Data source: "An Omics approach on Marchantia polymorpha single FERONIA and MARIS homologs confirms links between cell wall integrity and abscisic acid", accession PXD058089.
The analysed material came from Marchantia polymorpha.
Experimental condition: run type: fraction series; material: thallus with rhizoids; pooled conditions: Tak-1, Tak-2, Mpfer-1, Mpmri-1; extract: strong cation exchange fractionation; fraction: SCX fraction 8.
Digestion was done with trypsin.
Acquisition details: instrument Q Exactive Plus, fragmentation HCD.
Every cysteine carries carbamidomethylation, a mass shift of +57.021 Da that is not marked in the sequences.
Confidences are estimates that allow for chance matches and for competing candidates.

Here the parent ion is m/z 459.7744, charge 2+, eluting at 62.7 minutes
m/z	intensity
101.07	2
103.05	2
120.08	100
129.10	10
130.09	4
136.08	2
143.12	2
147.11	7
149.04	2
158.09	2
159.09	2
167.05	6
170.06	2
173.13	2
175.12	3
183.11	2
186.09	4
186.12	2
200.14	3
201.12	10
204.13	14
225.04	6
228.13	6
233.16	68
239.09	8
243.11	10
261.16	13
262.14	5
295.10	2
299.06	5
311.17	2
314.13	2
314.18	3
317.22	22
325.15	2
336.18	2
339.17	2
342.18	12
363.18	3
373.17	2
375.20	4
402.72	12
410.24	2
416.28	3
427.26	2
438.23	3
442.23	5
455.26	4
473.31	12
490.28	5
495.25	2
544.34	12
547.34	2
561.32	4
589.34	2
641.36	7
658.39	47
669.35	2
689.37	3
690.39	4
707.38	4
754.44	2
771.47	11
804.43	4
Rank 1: FLNAGVLGK
Confidence in the match: 0.75
Not ruled out: FLNAGVIGK (confidence 0.20)
Leucine and isoleucine cannot be told apart here.
Observed mass: 917.534 Da
Ions assigned (best match): Imm-F = 120.08 | y1-H2O = 129.10 | y1-NH3 = 130.09 | y1 = 147.11 | internal-NA-CO = 158.09 | internal-NA = 186.09 | y2-H2O = 186.12 | internal-LN-CO = 200.14 | y2 = 204.13 | internal-LN = 228.13 | a2 = 233.16 | internal-NAG = 243.11 | b2 = 261.16 | y3 = 317.22 | internal-NAGV = 342.18 | y4 = 416.28 | y5 = 473.31 | y6 = 544.34 | y7-NH3 = 641.36 | y7 = 658.39 | y8 = 771.47